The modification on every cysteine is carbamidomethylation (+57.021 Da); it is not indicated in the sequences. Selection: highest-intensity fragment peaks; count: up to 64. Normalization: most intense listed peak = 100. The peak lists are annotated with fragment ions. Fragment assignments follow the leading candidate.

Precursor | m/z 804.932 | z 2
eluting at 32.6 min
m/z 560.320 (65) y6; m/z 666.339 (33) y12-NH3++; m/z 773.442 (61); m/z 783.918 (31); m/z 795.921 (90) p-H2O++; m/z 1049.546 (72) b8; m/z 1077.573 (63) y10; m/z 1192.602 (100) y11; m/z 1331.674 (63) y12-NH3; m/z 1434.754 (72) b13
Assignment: IFRDQFLEASGVAR
Estimated confidence: good, 90%
PTMs: none
Chemical formula: C72H113N21O21
Calculated mass: 1607.8420 Da
Species: Arabidopsis thaliana
Measured neutral mass: 1607.849 Da

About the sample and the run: Sample origin: Arabidopsis thaliana. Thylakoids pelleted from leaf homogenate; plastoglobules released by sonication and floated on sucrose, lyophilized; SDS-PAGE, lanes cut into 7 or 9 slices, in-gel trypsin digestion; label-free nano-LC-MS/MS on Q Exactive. Digestion protease: trypsin. Source instrument: Q Exactive.